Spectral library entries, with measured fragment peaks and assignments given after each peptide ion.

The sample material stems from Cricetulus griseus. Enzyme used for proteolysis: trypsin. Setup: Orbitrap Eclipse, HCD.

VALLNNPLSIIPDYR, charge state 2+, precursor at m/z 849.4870
1414.763 (rel. 79) y12
1301.688 (rel. 388) y11
1269.733 (rel. 999)
1187.642 (rel. 320) y10
1172.657 (rel. 86)
1170.642 (rel. 85)
1105.621 (rel. 88)
1090.522 (rel. 96)
1073.601 (rel. 934) y9
1051.559 (rel. 122)
988.556 (rel. 227)
987.566 (rel. 219)
986.551 (rel. 133)
976.548 (rel. 138) y8
972.499 (rel. 87)
961.487 (rel. 135)
945.982 (rel. 262)
945.479 (rel. 173)
937.473 (rel. 92)
888.960 (rel. 133)
888.530 (rel. 180)
863.464 (rel. 273) y7
844.943 (rel. 129)
841.457 (rel. 162)
789.461 (rel. 113)
777.429 (rel. 115)
736.405 (rel. 139)
728.389 (rel. 92)
725.875 (rel. 97)
718.393 (rel. 86)
700.889 (rel. 87)
663.348 (rel. 459) y5
635.371 (rel. 385)
625.368 (rel. 91) b6
608.341 (rel. 169) b6-NH3
580.345 (rel. 90)
550.263 (rel. 918) y4
514.251 (rel. 98)
481.279 (rel. 82)
382.210 (rel. 78)
341.219 (rel. 82) int(LLN)
338.183 (rel. 789) y2
325.188 (rel. 84) int(NPL)
300.156 (rel. 375)
296.198 (rel. 102)
284.197 (rel. 307) b3
283.142 (rel. 87)
243.134 (rel. 89)
239.176 (rel. 100)
228.135 (rel. 99) int(LN)
219.113 (rel. 91)
215.139 (rel. 79)
212.103 (rel. 90) int(NP)
201.124 (rel. 97) int(LS)
197.129 (rel. 108)
185.165 (rel. 91)
181.631 (rel. 105)
181.621 (rel. 153)
175.119 (rel. 340) y1
171.113 (rel. 179) b2
169.134 (rel. 87)
159.092 (rel. 87)
147.113 (rel. 127)
143.118 (rel. 81) a2
Conf.: 99%

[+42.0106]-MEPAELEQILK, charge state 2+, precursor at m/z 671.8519
1169.641 (rel. 39) y10
1151.632 (rel. 43) y10-H2O
1131.640 (rel. 20)
1040.599 (rel. 603) y9
943.547 (rel. 279) y8
894.494 (rel. 41)
892.440 (rel. 19)
872.509 (rel. 244) y7
855.492 (rel. 18)
854.500 (rel. 35) y7-H2O
781.410 (rel. 90)
743.467 (rel. 250) y6
684.358 (rel. 18)
668.326 (rel. 94) int(PAELEQ)
654.314 (rel. 28)
651.300 (rel. 19)
630.383 (rel. 193) y5
600.233 (rel. 26) b5
540.268 (rel. 52) int(PAELE)
522.258 (rel. 38)
520.804 (rel. 999) y9 2+
520.770 (rel. 19)
511.798 (rel. 36) y9-H2O 2+
501.340 (rel. 92) y4
484.315 (rel. 17) y4-NH3
484.276 (rel. 25) int(LEQI)
483.330 (rel. 17) y4-H2O
430.202 (rel. 17)
411.225 (rel. 45) int(PAEL)
409.173 (rel. 57)
400.154 (rel. 36) b3
383.230 (rel. 26)
381.177 (rel. 17)
373.281 (rel. 35) y3
371.194 (rel. 40) int(LEQ)
362.028 (rel. 18)
328.187 (rel. 17)
314.171 (rel. 18) int(AEL)
303.102 (rel. 75) b2
298.140 (rel. 156) int(EPA)
260.197 (rel. 92) y2
252.135 (rel. 29)
243.134 (rel. 18) int(EL)
229.119 (rel. 17)
227.175 (rel. 17) int(IL)
213.160 (rel. 22)
209.092 (rel. 33)
201.124 (rel. 22)
201.087 (rel. 74) int(AE)
199.181 (rel. 16) int(IL-CO)
185.165 (rel. 24)
183.149 (rel. 19)
181.626 (rel. 76)
181.098 (rel. 18)
175.119 (rel. 47)
174.059 (rel. 226) b1
169.097 (rel. 133) int(PA)
147.113 (rel. 116) y1
146.064 (rel. 155) a1
141.102 (rel. 86) int(PA-CO)
136.076 (rel. 38)
130.086 (rel. 46) y1-NH3
129.102 (rel. 46) y1-H2O
120.081 (rel. 33)
Conf.: 99%

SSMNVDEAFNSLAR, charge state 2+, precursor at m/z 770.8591
1469.739 (rel. 27)
1366.640 (rel. 30) y12
1356.654 (rel. 73)
1235.603 (rel. 214) y11
1227.612 (rel. 62)
1218.580 (rel. 34) y11-NH3
1121.561 (rel. 275) y10
1114.528 (rel. 108)
1099.573 (rel. 32)
1098.575 (rel. 28)
1035.511 (rel. 74)
1032.476 (rel. 27)
1026.517 (rel. 37)
1022.492 (rel. 999) y9
1013.481 (rel. 45)
1005.471 (rel. 37) y9-NH3
1004.482 (rel. 44) y9-H2O
970.990 (rel. 36)
914.448 (rel. 65)
912.432 (rel. 30)
907.465 (rel. 270) y8
889.452 (rel. 38) y8-H2O
863.923 (rel. 24)
825.400 (rel. 32)
823.444 (rel. 26)
778.422 (rel. 305) y7
707.385 (rel. 260) y6
696.357 (rel. 34)
690.381 (rel. 157)
619.345 (rel. 48)
601.284 (rel. 32)
560.317 (rel. 113) y5
519.225 (rel. 113) b5
502.198 (rel. 75) b5-NH3
491.230 (rel. 53) a5
484.187 (rel. 29)
474.203 (rel. 59)
446.273 (rel. 59) y4
443.161 (rel. 26)
420.156 (rel. 154) b4
403.129 (rel. 46) b4-NH3
402.145 (rel. 29) b4-H2O
375.134 (rel. 45)
371.193 (rel. 57)
359.241 (rel. 29) y3
333.123 (rel. 25) int(SMN)
306.113 (rel. 31) b3
288.102 (rel. 96) b3-H2O
258.109 (rel. 26)
246.156 (rel. 59) y2
246.091 (rel. 152) int(MN)
242.150 (rel. 83)
225.124 (rel. 35)
215.139 (rel. 34)
214.119 (rel. 38) int(NV)
201.124 (rel. 25) int(SL)
186.124 (rel. 57) int(NV-CO)
181.626 (rel. 28)
175.119 (rel. 76) y1
175.072 (rel. 38) b2
147.113 (rel. 27)
147.077 (rel. 25) a2
136.076 (rel. 24)
131.118 (rel. 30)
Conf.: 99%